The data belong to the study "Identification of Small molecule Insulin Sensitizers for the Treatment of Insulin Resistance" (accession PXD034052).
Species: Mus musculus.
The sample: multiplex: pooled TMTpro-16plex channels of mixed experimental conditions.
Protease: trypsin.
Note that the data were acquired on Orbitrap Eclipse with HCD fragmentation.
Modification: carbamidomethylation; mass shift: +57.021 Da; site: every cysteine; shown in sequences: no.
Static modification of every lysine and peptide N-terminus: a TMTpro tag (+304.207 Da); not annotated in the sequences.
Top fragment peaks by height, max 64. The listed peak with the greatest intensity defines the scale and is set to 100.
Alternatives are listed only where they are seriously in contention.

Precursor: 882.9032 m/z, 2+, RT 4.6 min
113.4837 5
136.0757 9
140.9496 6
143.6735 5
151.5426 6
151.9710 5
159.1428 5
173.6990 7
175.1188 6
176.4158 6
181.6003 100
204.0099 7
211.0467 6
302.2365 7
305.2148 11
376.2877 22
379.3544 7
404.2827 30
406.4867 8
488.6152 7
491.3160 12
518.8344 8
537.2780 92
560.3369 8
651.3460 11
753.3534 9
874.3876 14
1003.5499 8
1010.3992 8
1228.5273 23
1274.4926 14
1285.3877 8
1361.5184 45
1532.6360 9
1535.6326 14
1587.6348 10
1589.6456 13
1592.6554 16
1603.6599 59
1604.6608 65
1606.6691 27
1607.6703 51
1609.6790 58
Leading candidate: VSCSNCTDYQAR (confidence 0.99)
Chemical formula: C64[13C]7H114N20[15N]2O26S2
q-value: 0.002
Protein match: Serine--tRNA ligase, cytoplasmic (Sars1, P26638)
Neutral mass: 1763.792 Da
Cleavage: one end was not made by the enzyme
Order taken from the database: S4-C6, T7-D8, Y9-A11
Peak labels:
- 537.2780: y(4)
- 1361.5184: y(11)
- 404.2827: b(1)
- 1228.5273: b(8)
- 376.2877: a(1)
- 1274.4926: y(10)
- 874.3876: precursor-NH3^2
- 491.3160: b(2)
- 651.3460: b(3)
- 305.2148: whole tag
- 136.0757: imm(Y)
- 753.3534: y(6)
- 1010.3992: y(8)-NH3
- 175.1188: y(1)